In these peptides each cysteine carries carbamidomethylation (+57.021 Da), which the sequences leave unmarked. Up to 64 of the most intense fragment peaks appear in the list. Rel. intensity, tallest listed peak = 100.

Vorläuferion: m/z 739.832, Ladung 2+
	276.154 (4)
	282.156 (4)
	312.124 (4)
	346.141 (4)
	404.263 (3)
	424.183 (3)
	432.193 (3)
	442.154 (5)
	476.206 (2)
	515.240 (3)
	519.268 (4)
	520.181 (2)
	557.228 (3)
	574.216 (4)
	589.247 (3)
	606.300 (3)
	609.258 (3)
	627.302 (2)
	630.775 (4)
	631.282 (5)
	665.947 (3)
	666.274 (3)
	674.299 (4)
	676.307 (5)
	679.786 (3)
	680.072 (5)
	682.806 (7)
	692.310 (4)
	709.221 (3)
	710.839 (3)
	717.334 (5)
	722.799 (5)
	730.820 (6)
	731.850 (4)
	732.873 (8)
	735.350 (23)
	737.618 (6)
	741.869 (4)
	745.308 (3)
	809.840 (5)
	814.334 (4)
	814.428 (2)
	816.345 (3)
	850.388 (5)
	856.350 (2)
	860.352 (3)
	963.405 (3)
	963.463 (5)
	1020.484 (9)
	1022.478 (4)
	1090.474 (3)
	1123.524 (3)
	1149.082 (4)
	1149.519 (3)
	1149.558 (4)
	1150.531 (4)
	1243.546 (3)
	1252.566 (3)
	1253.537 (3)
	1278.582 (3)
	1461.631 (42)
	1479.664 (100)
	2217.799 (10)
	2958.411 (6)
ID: NSQEGLDSEDKEK (0.99)
PTMs: none; Molecular formula: C58H95N17O28; Calculated monoisotopic mass: 1477.6532 Da; Source protein: Plasma membrane calcium-transporting ATPase 4 (Atp2b4, Q6Q477); Residues: 328-340; Organism: Mus musculus; Precursor neutral mass: 1477.649 Da; Peptide ends: one end was not made by the enzyme; Stretches of unproven order: S2-Q3, S8-E9, D10-K11, E12-K13
Explained peaks: 276.15: y2, 442.15: b4-NH3, 519.27: y4, 630.78: y11-NH3(2+), 631.28: y5-NH3, 674.30: y12-NH3(2+), 682.81: y12(2+), 717.33: y6-H2O, 730.82: prec-H2O(2+), 735.35: y6, 814.33: b8-NH3, 850.39: y7, 963.46: y8, 1020.48: y9, 1149.52: y10, 1150.53: y10 isotope

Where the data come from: The origin of the sample is Mus musculus. Sample details: material: sperm; genotype: wild type; extract: urea lysate, trypsin digest. Protease: trypsin. The instrument was timsTOF Pro.